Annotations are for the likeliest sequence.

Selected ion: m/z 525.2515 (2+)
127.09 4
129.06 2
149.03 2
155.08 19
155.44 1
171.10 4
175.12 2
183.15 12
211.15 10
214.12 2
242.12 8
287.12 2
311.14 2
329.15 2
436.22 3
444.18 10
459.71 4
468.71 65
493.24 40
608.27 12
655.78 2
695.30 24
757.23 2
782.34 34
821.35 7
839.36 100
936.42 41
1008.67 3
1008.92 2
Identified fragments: 175.12 (y1) | 436.22 (y4) | 493.24 (y5) | 608.27 (y6) | 695.30 (y7) | 782.34 (y8) | 839.36 (y9) | 936.42 (y10) | 468.71 (y10 2+) | 211.15 (b2) | 821.35 (y9-H2O) | 459.71 (y10-H2O 2+) | 183.15 (a2) | 127.09 (int(PG-CO)) | 155.08 (int(PG)) | 242.12 (int(PGS)) | 329.15 (int(PGSS)) | 444.18 (int(PGSSD))
Assignment: IPGSSDGSSSR
Certainty: 0.99
Calculated monoisotopic mass: 1048.4785 Da | Precursor error: +9.5 ppm | Explained intensity: 94% | From protein: Kin of IRRE-like protein 2 (KIRREL2, Q6UWL6) | Position in protein: 552-562 | Measured neutral mass: 1048.488 Da

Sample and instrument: This one is from Homo sapiens. The sample was digested using trypsin. The spectra were recorded with HCD fragmentation.